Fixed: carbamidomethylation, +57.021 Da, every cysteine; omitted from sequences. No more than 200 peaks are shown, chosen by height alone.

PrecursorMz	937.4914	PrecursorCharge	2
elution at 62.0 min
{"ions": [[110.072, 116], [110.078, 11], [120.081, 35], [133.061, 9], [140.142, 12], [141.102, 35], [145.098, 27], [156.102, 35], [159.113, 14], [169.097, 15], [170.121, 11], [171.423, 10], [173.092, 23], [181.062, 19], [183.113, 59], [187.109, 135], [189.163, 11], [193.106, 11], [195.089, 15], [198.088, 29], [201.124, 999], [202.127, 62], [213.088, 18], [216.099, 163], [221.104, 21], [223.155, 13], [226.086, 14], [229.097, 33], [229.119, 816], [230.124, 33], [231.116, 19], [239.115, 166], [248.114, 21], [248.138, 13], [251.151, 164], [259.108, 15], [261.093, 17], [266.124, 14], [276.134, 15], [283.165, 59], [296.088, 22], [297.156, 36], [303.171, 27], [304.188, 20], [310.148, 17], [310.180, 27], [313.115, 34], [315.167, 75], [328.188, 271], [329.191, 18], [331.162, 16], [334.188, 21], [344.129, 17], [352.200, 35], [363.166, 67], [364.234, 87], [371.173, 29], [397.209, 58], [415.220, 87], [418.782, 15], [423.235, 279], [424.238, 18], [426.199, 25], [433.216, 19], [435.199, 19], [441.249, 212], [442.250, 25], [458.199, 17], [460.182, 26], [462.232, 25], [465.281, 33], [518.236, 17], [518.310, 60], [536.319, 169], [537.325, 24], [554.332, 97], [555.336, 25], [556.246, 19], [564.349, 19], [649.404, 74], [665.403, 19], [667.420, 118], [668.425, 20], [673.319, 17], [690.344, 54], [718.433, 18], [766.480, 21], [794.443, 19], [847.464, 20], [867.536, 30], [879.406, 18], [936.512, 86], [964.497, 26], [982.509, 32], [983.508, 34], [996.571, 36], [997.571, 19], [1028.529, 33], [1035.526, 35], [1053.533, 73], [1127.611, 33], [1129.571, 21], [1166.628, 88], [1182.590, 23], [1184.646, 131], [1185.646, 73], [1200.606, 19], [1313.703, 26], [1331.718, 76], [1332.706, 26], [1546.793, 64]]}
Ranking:
1. DIVSQFGMETVILHTAL, probability 0.99
Modifications: none | Formula: C84H136N20O26S | Monoisotopic mass: 1872.9655 Da | Error: +1.4 ppm | Neutral mass: 1872.968 Da | Order taken from the database: D1-I2, T15-L17
Labelled peaks:
mz,ion
201.124,a2
229.119,b2
423.235,y4-H2O
328.188,b3
441.249,y4
536.319,y5-H2O
239.115,HT internal
251.151,LH internal
216.099,SQ internal
187.109,VS internal
1184.646,y11
667.420,y6
110.072,immonium H
554.332,y5
1166.628,y11-H2O
415.220,b4
364.234,ILH internal
1331.718,y12
315.167,VSQ internal
649.404,y6-H2O
1185.646,y11 M+1
363.166,SQF internal
1546.793,y14
202.127,a2 M+1
397.209,b4-H2O
690.344,b6
297.156,VSQ-H2O internal
996.571,y9
120.081,immonium F
352.200,LHT internal
465.281,ILHT internal
1127.611,y10
230.124,b2 M+1
867.536,y8
198.088,SQ-H2O internal
145.098,TA-CO internal
310.180,b3-H2O
1313.703,y12-H2O
442.250,y4 M+1
555.336,y5 M+1
537.325,y5-H2O M+1
173.092,TA internal
766.480,y7
334.188,LHT-H2O internal
221.104,HT-H2O internal
668.425,y6 M+1
304.188,y3
997.571,y9 M+1
329.191,b3 M+1
424.238,y4-H2O M+1
261.093,ME internal
673.319,b6-NH3
276.134,QF internal
169.097,VS-H2O internal
159.113,VS-CO internal
248.138,QF-CO internal
223.155,LH-CO internal

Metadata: Source species: Homo sapiens. Dissociation method: HCD.